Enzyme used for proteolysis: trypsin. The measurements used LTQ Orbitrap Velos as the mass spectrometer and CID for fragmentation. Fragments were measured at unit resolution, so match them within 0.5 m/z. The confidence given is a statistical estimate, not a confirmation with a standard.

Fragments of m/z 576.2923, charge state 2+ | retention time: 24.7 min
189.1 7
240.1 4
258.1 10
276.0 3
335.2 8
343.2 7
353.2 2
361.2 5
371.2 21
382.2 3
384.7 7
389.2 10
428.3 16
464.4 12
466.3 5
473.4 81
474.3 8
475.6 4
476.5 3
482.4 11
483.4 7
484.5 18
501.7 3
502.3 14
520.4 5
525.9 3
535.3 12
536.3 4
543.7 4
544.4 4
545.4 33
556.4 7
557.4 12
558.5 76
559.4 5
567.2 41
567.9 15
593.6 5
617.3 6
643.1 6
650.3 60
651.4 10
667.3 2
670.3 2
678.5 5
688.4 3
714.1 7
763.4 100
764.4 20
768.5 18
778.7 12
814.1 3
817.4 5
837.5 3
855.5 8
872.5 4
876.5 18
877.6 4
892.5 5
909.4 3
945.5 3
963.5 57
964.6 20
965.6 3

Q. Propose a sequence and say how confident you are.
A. TSSIIDAESTK (confident, 99%)

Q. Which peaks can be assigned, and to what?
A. 335.2 y3+, 464.4 y4+, 535.3 y5+, 650.3 y6+, 763.4 y7+, 382.2 y7++, 876.5 y8+, 963.5 y9+, 482.4 y9++, 525.9 y10++, 189.1 b2+, 389.2 b4+, 502.3 b5+, 617.3 b6+, 688.4 b7+, 817.4 b8+, 945.5 y9-H2O+, 473.4 y9-H2O++, 258.1 b3-H2O+, 371.2 b4-H2O+, 670.3 b7-H2O+, 361.2 a4+, 567.2 prec-H2O++, 536.3 y5+ M+1, 651.4 y6+ M+1, 764.4 y7+ M+1, 877.6 y8+ M+1, 964.6 y9+ M+1

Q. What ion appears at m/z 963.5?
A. That's y9+ at m/z 963.5, in other words the last 9 residues (SIIDAESTK), charge 1+.